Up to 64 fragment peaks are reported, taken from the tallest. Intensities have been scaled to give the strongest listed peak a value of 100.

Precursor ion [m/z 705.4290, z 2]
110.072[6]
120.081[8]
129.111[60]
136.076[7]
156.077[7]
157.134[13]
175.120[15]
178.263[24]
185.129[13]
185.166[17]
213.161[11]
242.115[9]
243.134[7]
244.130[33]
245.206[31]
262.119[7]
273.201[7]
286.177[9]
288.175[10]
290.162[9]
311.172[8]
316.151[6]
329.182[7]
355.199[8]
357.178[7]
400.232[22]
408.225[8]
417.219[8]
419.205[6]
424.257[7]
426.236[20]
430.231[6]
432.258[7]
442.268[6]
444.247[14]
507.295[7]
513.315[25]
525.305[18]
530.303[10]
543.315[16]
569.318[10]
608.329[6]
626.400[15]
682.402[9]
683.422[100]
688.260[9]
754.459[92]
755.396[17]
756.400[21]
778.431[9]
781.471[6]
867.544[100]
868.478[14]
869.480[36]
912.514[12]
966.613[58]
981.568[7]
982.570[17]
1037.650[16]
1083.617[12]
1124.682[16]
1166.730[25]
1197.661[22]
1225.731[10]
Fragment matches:
244.130 y2
400.232 y3
513.315 y4
626.400 y5
683.422 y6
754.459 y7
867.544 y8
966.613 y9
1037.650 y10
1124.682 y11
1225.731 y12
185.129 b2
286.177 b3
444.247 b5
543.315 b6
1166.730 b12
355.199 b4-H2O
426.236 b5-H2O
525.305 b6-H2O
157.134 a2
185.166 internal-VL-CO
213.161 internal-VL
Suggested sequence: ALTSAVLAGLIRPQ (almost certain, 99%)
PTMs: none
Chemical formula: C63H112N18O18
Error: +2.3 ppm
Source protein: D-3-phosphoglycerate dehydrogenase (serA, Q2K4M6)
Precursor neutral mass: 1408.843 Da
Specificity: one end was not made by the enzyme

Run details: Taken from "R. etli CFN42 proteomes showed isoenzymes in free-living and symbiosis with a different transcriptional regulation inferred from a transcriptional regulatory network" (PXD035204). The biological source of the sample is Rhizobium etli CFN 42. The sample: strain: CFN42; material: free-living cells; setting: free-living culture; time: 6 h growth; medium: minimal medium with ammonium chloride and succinate. Enzyme used for proteolysis: trypsin. The peptide ions were fragmented by HCD; the mass spectrometer was LTQ.